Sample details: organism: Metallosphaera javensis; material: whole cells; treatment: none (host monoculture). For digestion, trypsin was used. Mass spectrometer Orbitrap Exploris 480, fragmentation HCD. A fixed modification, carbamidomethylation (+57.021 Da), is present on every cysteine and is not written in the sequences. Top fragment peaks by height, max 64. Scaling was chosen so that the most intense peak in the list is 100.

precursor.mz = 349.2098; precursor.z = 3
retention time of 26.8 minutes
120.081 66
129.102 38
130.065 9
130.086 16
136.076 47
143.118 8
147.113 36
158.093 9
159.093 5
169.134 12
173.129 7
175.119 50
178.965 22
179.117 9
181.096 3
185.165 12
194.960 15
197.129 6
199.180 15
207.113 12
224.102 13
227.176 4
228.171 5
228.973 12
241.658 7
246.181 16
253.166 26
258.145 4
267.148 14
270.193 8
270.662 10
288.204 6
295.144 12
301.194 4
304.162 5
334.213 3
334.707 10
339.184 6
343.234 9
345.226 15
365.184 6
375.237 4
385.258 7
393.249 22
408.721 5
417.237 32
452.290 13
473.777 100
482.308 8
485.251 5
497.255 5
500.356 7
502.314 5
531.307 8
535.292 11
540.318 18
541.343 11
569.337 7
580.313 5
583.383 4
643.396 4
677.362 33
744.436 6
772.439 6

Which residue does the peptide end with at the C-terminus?
R = arginine.

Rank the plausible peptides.
VLRPYLER
P(correct): 99%

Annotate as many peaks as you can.
y1 = 175.12, y2 = 304.16, y4 = 580.31, y5 = 677.36, y5++ = 339.18, y6++ = 417.24, y7++ = 473.78, y1-NH3 = 158.09, y6-NH3++ = 408.72, a2 = 185.17, imm. Y = 136.08

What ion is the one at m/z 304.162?
mz=304.162; ion=y2; description=the last 2 residues (ER), charge 1+

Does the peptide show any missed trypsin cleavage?
Missed sites: 0.

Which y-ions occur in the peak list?
y1, y2, y4, y5, y6 and y7.